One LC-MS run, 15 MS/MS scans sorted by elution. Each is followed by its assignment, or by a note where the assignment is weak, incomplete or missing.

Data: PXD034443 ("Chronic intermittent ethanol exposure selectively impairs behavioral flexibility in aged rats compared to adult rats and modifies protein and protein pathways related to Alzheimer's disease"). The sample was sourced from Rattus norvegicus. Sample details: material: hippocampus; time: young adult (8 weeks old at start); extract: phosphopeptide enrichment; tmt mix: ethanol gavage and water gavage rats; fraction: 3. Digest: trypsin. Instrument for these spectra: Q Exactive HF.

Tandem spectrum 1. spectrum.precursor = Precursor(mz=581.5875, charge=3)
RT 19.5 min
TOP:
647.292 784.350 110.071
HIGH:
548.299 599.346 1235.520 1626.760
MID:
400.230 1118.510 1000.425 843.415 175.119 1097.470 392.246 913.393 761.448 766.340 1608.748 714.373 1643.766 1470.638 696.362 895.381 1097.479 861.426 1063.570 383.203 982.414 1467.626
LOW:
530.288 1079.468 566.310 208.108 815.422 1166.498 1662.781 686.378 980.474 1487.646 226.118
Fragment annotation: immonium H = 110.071, y1 = 175.119, int(PQ) = 226.118, y3-17 = 383.203, b1 = 392.246, y3 = 400.230, b3-98 = 548.299, y5 = 647.292, y6-18 = 766.340, y6 = 784.350, b6-98 = 861.426, y7-18 = 895.381, y7 = 913.393, y8-18 = 982.414, y8 = 1000.425, y9-18 = 1079.468, y9 = 1097.479, y10-98 = 1166.498
Call: [TMTpro]-SSS[Phospho]PSEHSC[Carbamidomethyl]PQR - 80%; else [TMTpro]-SS[Phospho]SPSEHSC[Carbamidomethyl]PQR - 10%; else [TMTpro]-SSSPS[Phospho]EHSC[Carbamidomethyl]PQR - 5%
Positional isomers that this scan does not fully resolve.
Neutral mass: 1741.741 Da

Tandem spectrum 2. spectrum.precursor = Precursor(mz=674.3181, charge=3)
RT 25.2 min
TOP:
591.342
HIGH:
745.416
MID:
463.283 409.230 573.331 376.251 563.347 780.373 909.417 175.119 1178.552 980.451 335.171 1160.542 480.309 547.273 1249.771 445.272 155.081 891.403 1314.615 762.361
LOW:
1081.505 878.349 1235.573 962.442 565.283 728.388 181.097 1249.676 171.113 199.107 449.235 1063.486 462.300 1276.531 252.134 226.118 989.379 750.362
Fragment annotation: int(PG) = 155.081, int(PT-28) = 171.113, y1 = 175.119, int(PT-18) = 181.097, int(PT) = 199.107, int(QP) = 226.118, int(PGP) = 252.134, b1 = 376.251, y3 = 409.230, b2-18 = 445.272, b2 = 463.283, a3 = 563.347, y5-98 = 565.283, b3-18 = 573.331, b3 = 591.342, b5-17 = 728.388, b5 = 745.416, y7-98 = 780.373, y7 = 878.349, y8-98 = 909.417, y9-98 = 980.451, y8-18 = 989.379, y10-98 = 1081.505, y11-98 = 1178.552, y12-98 = 1235.573, y11 = 1276.531
Call: [TMTpro]-ASQPGPTAESQSS[Phospho]PHR - 85%; else [TMTpro]-ASQPGPTAESQS[Phospho]SPHR - 10%
Positional isomers that this scan does not fully resolve.
Monoisotopic mass: 2019.9336 Da; Share of listed intensity explained: 76%; Backbone bonds with an ion: 7 of 15; Neutral mass: 2019.932 Da

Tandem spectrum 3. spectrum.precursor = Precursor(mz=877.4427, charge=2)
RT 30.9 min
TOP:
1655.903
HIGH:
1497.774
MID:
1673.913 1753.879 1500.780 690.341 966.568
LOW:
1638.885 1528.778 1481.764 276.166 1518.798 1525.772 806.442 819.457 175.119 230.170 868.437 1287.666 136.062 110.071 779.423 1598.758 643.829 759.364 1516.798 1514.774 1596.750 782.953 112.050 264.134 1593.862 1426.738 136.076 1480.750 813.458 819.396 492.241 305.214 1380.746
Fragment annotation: y1 = 175.119, y2 = 276.166, whole tag = 305.214, y4 = 492.241, y6 = 690.341, y7-98 = 759.364, p-18^2 = 868.437, b3-98 = 966.568, b7-98 = 1380.746, b8-98 = 1481.764, p = 1753.879
Call: [TMTpro]-C[Carbamidomethyl]K[TMTpro]S[Phospho]PTSETR - 99%
Monoisotopic mass: 1752.8727 Da; Share of listed intensity explained: 23%; Backbone bonds with an ion: 4 of 8; Neutral mass: 1752.871 Da

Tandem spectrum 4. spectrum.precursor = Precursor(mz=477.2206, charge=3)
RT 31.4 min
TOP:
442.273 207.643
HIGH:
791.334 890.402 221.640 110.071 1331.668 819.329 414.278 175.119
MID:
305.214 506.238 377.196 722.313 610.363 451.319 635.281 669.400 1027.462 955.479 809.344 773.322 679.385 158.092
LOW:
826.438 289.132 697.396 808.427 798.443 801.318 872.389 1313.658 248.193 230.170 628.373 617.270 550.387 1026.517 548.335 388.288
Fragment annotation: immonium H = 110.071, y1-17 = 158.092, y1 = 175.119, b1^2 = 221.640, y2-17 = 289.132, whole tag = 305.214, y3 = 377.196, a1 = 414.278, b1 = 442.273, y4 = 506.238, b3-98 = 610.363, y5-18 = 617.270, y5 = 635.281, b4-98 = 697.396, y6 = 722.313, y7-98 = 791.334, b5-98 = 826.438, y8-98 = 890.402, b6-98 = 955.479, b7-98 = 1026.517
Call: [TMTpro]-HVS[Phospho]SEEAMR - 65%; else [TMTpro]-HVSS[Phospho]EEAMR - 35%
Positional isomers that this scan does not fully resolve.
Neutral mass: 1428.640 Da

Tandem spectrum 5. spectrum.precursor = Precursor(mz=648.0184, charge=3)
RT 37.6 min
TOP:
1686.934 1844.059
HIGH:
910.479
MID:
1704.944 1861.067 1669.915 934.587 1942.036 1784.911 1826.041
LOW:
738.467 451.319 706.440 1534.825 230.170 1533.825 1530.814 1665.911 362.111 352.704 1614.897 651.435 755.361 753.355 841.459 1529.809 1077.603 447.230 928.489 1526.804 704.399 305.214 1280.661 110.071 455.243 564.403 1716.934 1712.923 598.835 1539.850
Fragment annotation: immonium H = 110.071, whole tag = 305.214, b3^2 = 352.704, y1 = 451.319, y2 = 564.403, y3 = 651.435, b3 = 704.399, y4 = 738.467, b4 = 841.459, b5-98 = 910.479, y6 = 934.587, b9-98 = 1280.661, p = 1942.036
Call: [TMTpro]-NERHS[Phospho]PVSSIK[TMTpro] - 99%
Monoisotopic mass: 1941.0330 Da; Share of listed intensity explained: 27%; Backbone bonds with an ion: 7 of 10; Neutral mass: 1941.033 Da

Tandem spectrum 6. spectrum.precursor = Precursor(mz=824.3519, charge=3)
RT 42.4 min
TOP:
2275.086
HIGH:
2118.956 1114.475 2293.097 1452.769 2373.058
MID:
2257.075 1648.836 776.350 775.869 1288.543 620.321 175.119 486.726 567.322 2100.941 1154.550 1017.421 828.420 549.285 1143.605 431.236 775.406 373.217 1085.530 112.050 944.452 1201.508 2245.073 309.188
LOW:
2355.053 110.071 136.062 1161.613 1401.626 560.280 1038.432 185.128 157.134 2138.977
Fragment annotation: y1 = 175.119, b3-98^2 = 309.188, b4-98^2 = 373.217, y5 = 431.236, b5^2 = 486.726, y6 = 560.280, y8 = 776.350, y11-98 = 1017.421, b6 = 1085.530, y12-98 = 1114.475, b7-18 = 1154.550, b8-98 = 1161.613, y13-98 = 1201.508, y14-98 = 1288.543, y15-98 = 1401.626
Call: [TMTpro]-RSS[Phospho]QELSSPGS[Phospho]DSEEAGGAR - 50%; else [TMTpro]-RS[Phospho]SQELSSPGS[Phospho]DSEEAGGAR - 45%
Positional isomers that this scan does not fully resolve.
Neutral mass: 2470.034 Da

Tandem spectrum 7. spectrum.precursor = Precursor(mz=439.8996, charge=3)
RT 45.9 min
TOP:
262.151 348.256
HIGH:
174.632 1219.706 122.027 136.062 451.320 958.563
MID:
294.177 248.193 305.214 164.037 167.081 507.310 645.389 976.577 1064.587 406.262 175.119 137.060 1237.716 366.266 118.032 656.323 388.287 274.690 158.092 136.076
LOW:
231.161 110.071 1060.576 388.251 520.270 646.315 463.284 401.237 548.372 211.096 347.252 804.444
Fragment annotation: y1-17 = 158.092, y1 = 175.119, b1^2 = 231.161, y2 = 262.151, whole tag = 305.214, b6-17^2 = 520.270, y6-98 = 646.315, b6-98 = 958.563
Call: [TMTpro]-RISS[Phospho]LDSR - 60%; else [TMTpro]-RIS[Phospho]SLDSR - 35%
Positional isomers that this scan does not fully resolve.
Neutral mass: 1316.677 Da

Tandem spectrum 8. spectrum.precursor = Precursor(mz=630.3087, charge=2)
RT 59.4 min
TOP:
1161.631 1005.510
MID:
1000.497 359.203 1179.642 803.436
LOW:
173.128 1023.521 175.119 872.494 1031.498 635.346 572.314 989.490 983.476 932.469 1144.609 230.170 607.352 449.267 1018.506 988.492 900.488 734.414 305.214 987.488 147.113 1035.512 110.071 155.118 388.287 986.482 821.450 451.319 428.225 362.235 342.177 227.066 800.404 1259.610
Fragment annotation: y1 = 175.119, whole tag = 305.214, y3-17 = 342.177, y3 = 359.203, b1 = 362.235, y4-98 = 428.225, b2 = 449.267, a3 = 607.352, b3 = 635.346, b4 = 734.414, y7-98 = 800.404, b5-98 = 803.436, b6-98 = 900.488, p = 1259.610
Call: [TMTpro]-GSWVS[Phospho]PSR - 99%
Monoisotopic mass: 1258.6032 Da; Share of listed intensity explained: 16%; Backbone bonds with an ion: 6 of 7; Neutral mass: 1258.603 Da

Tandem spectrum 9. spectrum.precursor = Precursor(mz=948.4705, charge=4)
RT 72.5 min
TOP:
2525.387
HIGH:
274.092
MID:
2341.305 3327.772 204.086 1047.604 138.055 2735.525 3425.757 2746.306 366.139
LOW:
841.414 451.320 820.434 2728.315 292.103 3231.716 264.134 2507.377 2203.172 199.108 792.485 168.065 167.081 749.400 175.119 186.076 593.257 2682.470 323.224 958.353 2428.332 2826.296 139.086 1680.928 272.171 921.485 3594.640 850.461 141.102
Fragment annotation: y1 = 175.119, y2 = 272.171, y7 = 792.485, y10 = 1047.604, y16 = 1680.928, y22-98 = 2203.172
Call: [TMTpro]-TPS[Phospho]PPEEASPLPSPTAS[Phospho]PNHTLAPASPAPVRPR - 15%; else [TMTpro]-TPS[Phospho]PPEEASPLPS[Phospho]PTASPNHTLAPASPAPVRPR - 15%; else [TMTpro]-TPS[Phospho]PPEEAS[Phospho]PLPSPTASPNHTLAPASPAPVRPR - 5%; else [TMTpro]-T[Phospho]PSPPEEASPLPSPTAS[Phospho]PNHTLAPASPAPVRPR - 5%
Positional isomers that this scan does not fully resolve.
Neutral mass: 3789.853 Da

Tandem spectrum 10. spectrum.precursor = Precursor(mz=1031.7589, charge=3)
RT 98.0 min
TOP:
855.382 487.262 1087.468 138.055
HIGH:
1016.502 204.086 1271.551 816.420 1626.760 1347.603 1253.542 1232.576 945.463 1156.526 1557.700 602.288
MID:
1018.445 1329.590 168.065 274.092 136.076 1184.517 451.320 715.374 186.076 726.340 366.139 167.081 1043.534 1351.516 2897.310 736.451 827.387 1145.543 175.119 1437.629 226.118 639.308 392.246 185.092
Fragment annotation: immonium Y = 136.076, int(PS-18) = 167.081, y1 = 175.119, int(PS) = 185.092, b1 = 392.246, y5 = 487.262, y6 = 602.288, b3 = 639.308, y7 = 715.374, b4 = 726.340, y8 = 816.420, a5 = 827.387, b5 = 855.382, y9 = 945.463, y10 = 1016.502, b6 = 1018.445, b7-98 = 1087.468, y11 = 1145.543, b8-98 = 1184.517, y12 = 1232.576, b9-98 = 1271.551, y13-18 = 1329.590, y13 = 1347.603, y24^2 = 1351.516, y16-98 = 1626.760
Call: [TMTpro]-SSC[Carbamidomethyl]SEYS[Phospho]PSPS[Phospho]LDSEAETLDGGPTR - 90%; else [TMTpro]-SSC[Carbamidomethyl]SEYSPS[Phospho]PS[Phospho]LDSEAETLDGGPTR - 5%
Positional isomers that this scan does not fully resolve.
Monoisotopic mass: 3092.2531 Da; Share of listed intensity explained: 67%; Backbone bonds with an ion: 15 of 24; Neutral mass: 3092.255 Da

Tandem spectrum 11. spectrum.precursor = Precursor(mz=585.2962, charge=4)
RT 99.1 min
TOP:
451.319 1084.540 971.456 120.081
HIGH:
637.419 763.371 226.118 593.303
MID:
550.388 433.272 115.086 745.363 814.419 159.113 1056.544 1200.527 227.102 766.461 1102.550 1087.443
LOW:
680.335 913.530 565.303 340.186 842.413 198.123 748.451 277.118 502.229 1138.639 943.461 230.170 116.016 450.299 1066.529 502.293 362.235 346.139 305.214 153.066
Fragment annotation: immonium F = 120.081, int(PQ-28) = 198.123, int(PQ) = 226.118, int(PE) = 227.102, int(FE) = 277.118, whole tag = 305.214, int(PEL) = 340.186, b1 = 362.235, b2 = 433.272, y1 = 451.319, int(PQFE) = 502.229, y2 = 550.388, a3 = 565.303, b3 = 593.303, y3 = 637.419, b4 = 680.335, y4-18 = 748.451, b5-98 = 763.371, y4 = 766.461, y5 = 913.530, b7 = 1087.443, b8-98 = 1102.550, y7 = 1138.639, b8 = 1200.527
Call: [TMTpro]-GAC[Carbamidomethyl]ST[Phospho]PELPQFESVK[TMTpro] - 95%
Monoisotopic mass: 2337.1573 Da; Share of listed intensity explained: 65%; Backbone bonds with an ion: 11 of 14; Neutral mass: 2337.156 Da

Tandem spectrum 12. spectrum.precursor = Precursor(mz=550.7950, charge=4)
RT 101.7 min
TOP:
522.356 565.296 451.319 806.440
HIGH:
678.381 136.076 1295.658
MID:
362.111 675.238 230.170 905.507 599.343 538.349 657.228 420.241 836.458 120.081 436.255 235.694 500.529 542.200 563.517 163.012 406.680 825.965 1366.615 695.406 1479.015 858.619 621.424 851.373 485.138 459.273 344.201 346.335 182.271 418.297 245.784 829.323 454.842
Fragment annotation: int(PPS[Phospho]) = 362.111, b1 = 436.255, y1 = 451.319, y2 = 522.356, b2 = 565.296, y9-98^2 = 599.343, y3 = 621.424, int(PPS[Phospho]PTD) = 675.238, b3 = 678.381, b4 = 806.440, b5 = 905.507, y9 = 1295.658
Call: [TMTpro]-MEIQVPPS[Phospho]PTDVAK[TMTpro] - 90%; else [TMTpro]-MEIQVPPSPT[Phospho]DVAK[TMTpro] - 10%
Positional isomers that this scan does not fully resolve.
Monoisotopic mass: 2199.1508 Da; Share of listed intensity explained: 60%; Backbone bonds with an ion: 8 of 13; Neutral mass: 2199.151 Da

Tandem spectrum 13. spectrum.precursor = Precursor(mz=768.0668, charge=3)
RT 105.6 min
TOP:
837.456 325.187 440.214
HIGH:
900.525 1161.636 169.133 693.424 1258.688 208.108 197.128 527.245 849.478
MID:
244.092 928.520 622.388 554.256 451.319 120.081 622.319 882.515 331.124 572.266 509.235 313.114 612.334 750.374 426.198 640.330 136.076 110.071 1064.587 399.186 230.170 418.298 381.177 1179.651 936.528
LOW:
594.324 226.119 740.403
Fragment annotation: immonium F = 120.081, int(PGA) = 226.119, int(PGAV) = 325.187, b1 = 418.298, b3 = 622.388, b4 = 693.424, y7 = 740.403, y8 = 837.456, b6-98 = 849.478, y9 = 936.528, y11 = 1064.587, y12 = 1161.636, y13 = 1258.688
Call: [TMTpro]-LFGASS[Phospho]PPPGAVPNGPPLSR - 75%; else [TMTpro]-LFGAS[Phospho]SPPPGAVPNGPPLSR - 20%
Positional isomers that this scan does not fully resolve.
Neutral mass: 2301.179 Da

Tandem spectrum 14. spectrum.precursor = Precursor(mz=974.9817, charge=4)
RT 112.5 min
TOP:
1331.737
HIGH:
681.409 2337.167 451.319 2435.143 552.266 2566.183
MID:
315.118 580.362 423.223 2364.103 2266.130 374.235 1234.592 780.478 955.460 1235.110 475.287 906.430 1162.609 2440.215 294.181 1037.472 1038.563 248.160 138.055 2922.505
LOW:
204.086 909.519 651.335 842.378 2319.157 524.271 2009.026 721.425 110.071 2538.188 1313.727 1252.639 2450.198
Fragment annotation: immonium H = 110.071, int(PPV) = 294.181, int(PPVE) = 423.223, y1 = 451.319, int(PPVEE) = 552.266, y2 = 580.362, int(PPVEEV) = 651.335, y3 = 681.409, y4 = 780.478, b4 = 842.378, y5 = 909.519, b5 = 955.460, y6 = 1038.563, y9-18 = 1313.727, y9 = 1331.737, b16-98 = 2009.026, b19-98 = 2266.130, b20-98 = 2337.167, b19 = 2364.103, b20 = 2435.143, a21 = 2538.188, b21 = 2566.183
Call: [TMTpro]-S[Phospho]PSWISASVTEPLEHTAGEAMPPVEEVTEK[TMTpro] - 85%
Monoisotopic mass: 3895.9088 Da; Share of listed intensity explained: 72%; Backbone bonds with an ion: 11 of 29; Neutral mass: 3895.898 Da

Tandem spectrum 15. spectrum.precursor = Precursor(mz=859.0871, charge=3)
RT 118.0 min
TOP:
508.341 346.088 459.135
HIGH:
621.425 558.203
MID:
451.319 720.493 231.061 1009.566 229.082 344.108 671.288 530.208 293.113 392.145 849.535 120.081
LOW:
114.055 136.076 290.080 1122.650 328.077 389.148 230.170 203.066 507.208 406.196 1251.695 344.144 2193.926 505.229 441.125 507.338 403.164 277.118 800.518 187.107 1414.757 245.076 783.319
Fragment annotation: b1 = 114.055, immonium F = 120.081, immonium Y = 136.076, int(DD-28) = 203.066, b2 = 229.082, int(DD) = 231.061, int(ED) = 245.076, int(FE) = 277.118, int(C[Carbamidomethyl]E) = 290.080, int(YE) = 293.113, b3 = 344.108, int(EDV) = 344.144, int(DDD) = 346.088, int(C[Carbamidomethyl]EV) = 389.148, int(FED) = 392.145, int(ELC[Carbamidomethyl]) = 403.164, int(YEL) = 406.196, b4-18 = 441.125, y1 = 451.319, b4 = 459.135, int(LFED) = 505.229, int(EDVY) = 507.208, y2 = 508.341, a5 = 530.208, b5 = 558.203, y3 = 621.425, b6 = 671.288, y4 = 720.493, y5 = 849.535, y6 = 1009.566, y7 = 1122.650, y8 = 1251.695, y9 = 1414.757
Call: [Acetyl]-ADDDVLFEDVYELC[Carbamidomethyl]EVIGK[TMTpro] - 99%
Monoisotopic mass: 2574.2372 Da; Share of listed intensity explained: 95%; Backbone bonds with an ion: 15 of 18; Neutral mass: 2574.239 Da